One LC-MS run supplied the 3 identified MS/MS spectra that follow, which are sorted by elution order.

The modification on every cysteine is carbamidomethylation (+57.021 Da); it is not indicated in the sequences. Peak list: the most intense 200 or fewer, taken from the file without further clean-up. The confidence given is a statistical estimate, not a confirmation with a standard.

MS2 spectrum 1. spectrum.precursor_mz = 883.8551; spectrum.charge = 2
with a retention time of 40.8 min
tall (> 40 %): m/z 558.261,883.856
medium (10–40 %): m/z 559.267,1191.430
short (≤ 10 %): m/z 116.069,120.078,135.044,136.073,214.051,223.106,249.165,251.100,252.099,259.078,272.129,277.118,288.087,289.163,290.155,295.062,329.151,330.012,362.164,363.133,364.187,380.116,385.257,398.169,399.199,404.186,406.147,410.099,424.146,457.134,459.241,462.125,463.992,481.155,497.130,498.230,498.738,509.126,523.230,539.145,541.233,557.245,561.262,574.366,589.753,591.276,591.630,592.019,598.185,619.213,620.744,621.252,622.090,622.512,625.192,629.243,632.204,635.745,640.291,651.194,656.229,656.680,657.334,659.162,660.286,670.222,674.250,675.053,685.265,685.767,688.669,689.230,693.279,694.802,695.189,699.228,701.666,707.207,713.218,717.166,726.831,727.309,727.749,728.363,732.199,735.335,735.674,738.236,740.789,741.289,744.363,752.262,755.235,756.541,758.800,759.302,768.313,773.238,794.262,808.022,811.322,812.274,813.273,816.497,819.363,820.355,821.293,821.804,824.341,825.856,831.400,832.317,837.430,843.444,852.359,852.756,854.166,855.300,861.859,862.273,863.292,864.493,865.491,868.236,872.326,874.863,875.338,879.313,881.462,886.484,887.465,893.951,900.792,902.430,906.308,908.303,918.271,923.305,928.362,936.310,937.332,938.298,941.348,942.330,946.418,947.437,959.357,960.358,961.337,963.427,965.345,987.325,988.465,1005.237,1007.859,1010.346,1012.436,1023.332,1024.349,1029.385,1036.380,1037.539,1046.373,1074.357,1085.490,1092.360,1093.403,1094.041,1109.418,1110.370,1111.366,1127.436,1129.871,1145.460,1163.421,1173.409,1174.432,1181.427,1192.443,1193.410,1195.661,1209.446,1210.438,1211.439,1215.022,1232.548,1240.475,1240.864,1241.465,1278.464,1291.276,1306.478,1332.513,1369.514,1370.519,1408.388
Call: SYFEM(+15.99)M(+15.99)DSSVPGDNR, probability 0.99
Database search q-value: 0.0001
Annotated peaks: 558.261 = y5, 559.267 = y5 isotope, 1191.430 = b10-H2O, 289.163 = y2, 1209.446 = b10, 657.334 = y6, 759.302 = y13++ isotope, 541.233 = y5-NH3, 758.800 = y13++, 831.400 = y8, 251.100 = b2, 875.338 = prec-NH3++, 744.363 = y7, 1192.443 = b10-H2O isotope, 685.265 = y12++, 277.118 = internal FE, 685.767 = y12++ isotope, 1023.332 = b8, 223.106 = a2, 946.418 = y9, 398.169 = b3, 620.744 = y11++, 272.129 = y2-NH3, 404.186 = y3, 936.310 = b7, 1240.475 = y11, 136.073 = imm Y, 120.078 = imm F, 674.250 = b5, 539.145 = internal EM(+15.99)M(+15.99)D, 874.863 = prec-H2O++, 656.229 = b5-H2O, 621.252 = y11++ isotope, 640.291 = y6-NH3, 821.293 = b6, 1092.360 = b9-H2O, 1046.373 = b9-CH4SO, 1370.519 = y12 isotope, 1369.514 = y12, 1306.478 = b11, 1110.370 = b9

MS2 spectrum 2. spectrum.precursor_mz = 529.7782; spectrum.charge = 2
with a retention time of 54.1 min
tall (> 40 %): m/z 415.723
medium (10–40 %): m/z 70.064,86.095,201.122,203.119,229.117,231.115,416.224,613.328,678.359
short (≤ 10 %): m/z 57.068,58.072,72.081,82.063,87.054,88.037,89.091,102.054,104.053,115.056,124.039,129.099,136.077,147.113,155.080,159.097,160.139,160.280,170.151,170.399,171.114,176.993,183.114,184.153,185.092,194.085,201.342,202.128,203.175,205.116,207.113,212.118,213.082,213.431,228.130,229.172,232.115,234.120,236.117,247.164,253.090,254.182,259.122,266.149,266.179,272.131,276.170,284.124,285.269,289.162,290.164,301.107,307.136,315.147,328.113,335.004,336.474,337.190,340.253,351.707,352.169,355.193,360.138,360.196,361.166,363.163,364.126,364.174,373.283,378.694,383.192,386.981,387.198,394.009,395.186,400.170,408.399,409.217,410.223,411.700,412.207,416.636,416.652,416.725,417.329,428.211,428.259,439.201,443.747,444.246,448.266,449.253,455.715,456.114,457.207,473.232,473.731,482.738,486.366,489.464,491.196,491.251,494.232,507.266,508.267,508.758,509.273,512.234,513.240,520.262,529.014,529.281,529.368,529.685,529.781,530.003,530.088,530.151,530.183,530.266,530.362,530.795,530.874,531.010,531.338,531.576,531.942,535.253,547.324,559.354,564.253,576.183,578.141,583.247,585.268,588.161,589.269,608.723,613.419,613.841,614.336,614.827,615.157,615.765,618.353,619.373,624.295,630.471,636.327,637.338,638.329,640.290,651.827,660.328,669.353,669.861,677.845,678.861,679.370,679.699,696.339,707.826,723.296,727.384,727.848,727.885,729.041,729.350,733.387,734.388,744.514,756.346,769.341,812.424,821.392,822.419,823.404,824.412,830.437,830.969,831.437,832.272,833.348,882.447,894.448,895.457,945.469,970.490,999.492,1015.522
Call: LDPDAVPGFK, probability 0.98
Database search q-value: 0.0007
Annotated peaks: 415.723 = y8++, 416.224 = y8++ isotope, 229.117 = b2, 201.122 = a2, 86.095 = imm L/I, 70.064 = imm P, 830.437 = y8, 284.124 = internal PDA, 733.387 = y7, 529.781 = prec++, 473.232 = y9++, 383.192 = internal PDAV, 812.424 = y8-H2O, 547.324 = y5, 276.170 = y2-H2O, 416.725 = y8++ 2nd isotope, 831.437 = y8 isotope, 171.114 = internal AV, 734.388 = y7 isotope, 72.081 = imm V, 945.469 = y9, 894.448 = b9-H2O, 328.113 = internal DPD, 155.080 = internal PG, 618.353 = y6, 473.731 = y9++ isotope, 512.234 = b5, 147.113 = y1, 895.457 = b9-H2O isotope, 513.240 = b5 isotope, 494.232 = b5-H2O

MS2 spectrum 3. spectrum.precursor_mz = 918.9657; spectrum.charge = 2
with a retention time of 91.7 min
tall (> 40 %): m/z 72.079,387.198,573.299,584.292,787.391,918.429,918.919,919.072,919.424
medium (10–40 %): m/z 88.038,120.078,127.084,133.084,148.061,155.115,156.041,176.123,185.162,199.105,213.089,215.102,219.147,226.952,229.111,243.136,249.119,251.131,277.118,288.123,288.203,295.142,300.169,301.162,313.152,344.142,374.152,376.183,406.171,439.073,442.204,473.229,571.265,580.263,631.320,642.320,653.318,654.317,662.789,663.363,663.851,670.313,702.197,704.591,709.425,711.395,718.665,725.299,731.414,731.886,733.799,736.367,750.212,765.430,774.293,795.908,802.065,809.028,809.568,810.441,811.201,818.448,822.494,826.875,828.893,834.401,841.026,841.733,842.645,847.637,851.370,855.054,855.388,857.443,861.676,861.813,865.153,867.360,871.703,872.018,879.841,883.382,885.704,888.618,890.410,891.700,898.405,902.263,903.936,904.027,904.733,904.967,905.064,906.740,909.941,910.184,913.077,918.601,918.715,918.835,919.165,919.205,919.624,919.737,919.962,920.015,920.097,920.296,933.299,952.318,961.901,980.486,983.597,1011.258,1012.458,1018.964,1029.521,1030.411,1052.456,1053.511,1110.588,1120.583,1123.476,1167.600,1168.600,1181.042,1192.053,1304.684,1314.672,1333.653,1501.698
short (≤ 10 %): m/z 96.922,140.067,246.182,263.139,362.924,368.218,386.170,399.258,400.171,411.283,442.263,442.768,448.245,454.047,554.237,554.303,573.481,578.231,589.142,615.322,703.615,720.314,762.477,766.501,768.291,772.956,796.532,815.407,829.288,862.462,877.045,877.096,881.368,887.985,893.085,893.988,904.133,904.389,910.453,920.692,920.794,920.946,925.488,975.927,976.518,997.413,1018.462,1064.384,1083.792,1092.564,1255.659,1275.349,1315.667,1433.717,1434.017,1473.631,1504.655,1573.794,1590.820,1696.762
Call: FVEFFGPGVGNLSVPDR, probability 0.90
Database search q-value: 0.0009
Annotated peaks: 72.079 = imm V, 573.299 = y5, 387.198 = y3, 787.391 = y15-NH3++, 376.183 = b3, 120.078 = imm F, 857.443 = y8, 1110.588 = y11, 219.147 = a2, 795.908 = y15++, 1167.600 = y12, 88.038 = imm D, 980.486 = b9, 1333.653 = b13-H2O, 670.313 = b5, 1168.600 = y12 isotope, 1314.672 = y13, 1315.667 = y13 isotope, 1092.564 = y11-H2O, 1433.717 = b14-NH3, 1590.820 = y15

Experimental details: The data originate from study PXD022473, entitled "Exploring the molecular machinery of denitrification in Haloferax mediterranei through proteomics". Sample source (organism): Haloferax mediterranei ATCC 33500. Experimental condition: strain: R-4 (ATCC 33500); material: membrane fraction (detergent micelles); genotype: wild type; treatment: anaerobic with 50 mM nitrate (denitrifying); time: 6 days anaerobic incubation; medium: 20% salt water with 0.5% yeast extract; extract: Triton X-100 solubilised membrane proteins; method: reversed-phase peptide LC, positive ESI QTOF, Auto MS/MS. Digestion enzyme: trypsin. Fragmentation type: CID.